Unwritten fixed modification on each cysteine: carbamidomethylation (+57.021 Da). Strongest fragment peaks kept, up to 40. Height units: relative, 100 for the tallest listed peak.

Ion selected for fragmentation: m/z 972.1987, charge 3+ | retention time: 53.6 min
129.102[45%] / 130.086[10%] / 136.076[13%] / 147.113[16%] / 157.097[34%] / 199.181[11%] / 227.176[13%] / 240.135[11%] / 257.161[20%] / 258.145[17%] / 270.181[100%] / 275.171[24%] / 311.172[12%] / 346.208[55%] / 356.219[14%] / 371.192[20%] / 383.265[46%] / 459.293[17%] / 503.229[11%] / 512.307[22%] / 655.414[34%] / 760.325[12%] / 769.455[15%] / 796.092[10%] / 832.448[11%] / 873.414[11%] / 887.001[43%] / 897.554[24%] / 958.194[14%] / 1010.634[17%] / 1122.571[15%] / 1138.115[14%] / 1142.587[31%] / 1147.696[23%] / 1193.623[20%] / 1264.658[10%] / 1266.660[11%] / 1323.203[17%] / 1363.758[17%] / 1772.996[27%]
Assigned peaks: 129.102 is a1; 130.086 is y1-NH3; 147.113 is y1; 157.097 is b1; 199.181 is int(IL-CO); 227.176 is int(IL); 257.161 is y2-H2O; 258.145 is y2-NH3; 270.181 is b2; 275.171 is y2; 311.172 is int(NPV); 346.208 is y3; 356.219 is int(ILE); 371.192 is int(LEQ); 383.265 is b3; 459.293 is y4; 503.229 is int(MQKD); 512.307 is b4; 655.414 is y6; 769.455 is y7; 887.001 is y16++; 897.554 is y8; 1010.634 is y9; 1138.115 is y20++; 1142.587 is b9; 1147.696 is y10; 1193.623 is y21-NH3++; 1266.660 is y22++; 1323.203 is y23++; 1363.758 is y12; 1772.996 is y16
Ranked matches:
1. (carb)-LILEQMQKDPQALSEHLKNPVIAQK: high
Mass error: -0.1 ppm
Share of listed intensity explained: 88%
Backbone bonds with an ion: 16 of 24
Source protein: Stress-induced-phosphoprotein 1 (STIP1, P31948)
Location: 506-530
Protein's organism: Homo sapiens
Neutral mass: 2913.574 Da
Order taken from the database: M6-D9, P10-L13, S14-E15, P20-V21

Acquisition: This sample is of Homo sapiens origin. Recorded for this sample: clinical group: histologically normal; time: fetal; material: testis; extract: basic reversed-phase peptide fractionation; method: basic reversed-phase fractionation, LTQ Orbitrap Elite; fraction: 01. Protease for the digest: trypsin. Fragmentation type: HCD.